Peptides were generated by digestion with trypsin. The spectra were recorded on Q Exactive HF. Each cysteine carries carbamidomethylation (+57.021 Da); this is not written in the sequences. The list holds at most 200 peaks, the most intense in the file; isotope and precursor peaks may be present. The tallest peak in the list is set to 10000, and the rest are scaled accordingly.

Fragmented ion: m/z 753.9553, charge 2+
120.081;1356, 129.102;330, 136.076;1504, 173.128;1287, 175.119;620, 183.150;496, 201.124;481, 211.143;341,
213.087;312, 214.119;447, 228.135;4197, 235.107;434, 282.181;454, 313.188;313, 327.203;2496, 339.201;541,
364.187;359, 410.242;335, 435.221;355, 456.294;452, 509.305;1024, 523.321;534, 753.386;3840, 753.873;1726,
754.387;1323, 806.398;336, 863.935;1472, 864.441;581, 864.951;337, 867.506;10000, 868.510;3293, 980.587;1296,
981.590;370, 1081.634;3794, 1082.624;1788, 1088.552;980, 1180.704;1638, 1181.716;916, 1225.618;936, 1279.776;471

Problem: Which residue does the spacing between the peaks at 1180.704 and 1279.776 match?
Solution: The two peaks differ by 99.072; this matches valine (V), residue mass 99.068.

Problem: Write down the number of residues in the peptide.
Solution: It contains 14 residues.

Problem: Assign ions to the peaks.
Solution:
175.119  y1 +R
456.294  y4 +PIA
867.506  y8
980.587  y9 +I
1081.634  y10 +T
1180.704  y11 +V
1279.776  y12 +V
228.135  b2 +IN
327.203  b3 +V
509.305  b5-H2O
183.150  IP-CO internal
211.143  IP internal
214.119  NV internal
282.181  PIA internal
313.188  NVV internal
868.510  y8 M+1
981.590  y9 M+1
1181.716  y11 M+1

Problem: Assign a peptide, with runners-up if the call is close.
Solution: INVVTIPTNVPIAR (0.99)
Probable co-eluting peptide: SIYAVPLQYHAEGLDSEVLR (3+), giving b2 201.124, b3 364.187, b4 435.221, y10 1088.552, y11 1225.618